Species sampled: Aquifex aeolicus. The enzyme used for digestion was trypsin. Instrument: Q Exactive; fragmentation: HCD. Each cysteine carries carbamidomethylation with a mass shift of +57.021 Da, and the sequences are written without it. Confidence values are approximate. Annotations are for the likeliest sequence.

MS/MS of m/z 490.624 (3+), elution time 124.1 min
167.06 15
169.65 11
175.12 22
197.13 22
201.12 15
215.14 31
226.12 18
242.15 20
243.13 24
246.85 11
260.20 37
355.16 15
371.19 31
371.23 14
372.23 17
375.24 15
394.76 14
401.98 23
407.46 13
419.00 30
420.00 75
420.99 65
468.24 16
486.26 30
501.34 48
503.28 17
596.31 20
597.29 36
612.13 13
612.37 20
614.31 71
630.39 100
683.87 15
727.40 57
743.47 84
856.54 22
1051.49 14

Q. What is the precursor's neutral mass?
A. Subtract 1.00728 from the m/z and multiply the result by 3: 1468.850 Da.

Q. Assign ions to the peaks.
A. y2 (260.20), y4 (501.34), y5 (630.39), y6 (743.47), y6++ (372.23), y7 (856.54), b4 (486.26), b5 (614.31), b6 (727.40), y3-NH3 (371.23), y5-H2O (612.37), b2-H2O (226.12), b4-H2O (468.24), b5-H2O (596.31), b5-NH3 (597.29), IE-CO internal (215.14), QI internal (242.15), IE internal (243.13), IEQ internal (371.19)

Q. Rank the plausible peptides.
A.
1. KDIEQILELQLK: very strong

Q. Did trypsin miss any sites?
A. 1 missed, following K1.

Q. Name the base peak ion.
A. The ion y5 gives the peak at m/z 630.39; it corresponds to the last 5 residues (ELQLK), charge 1+.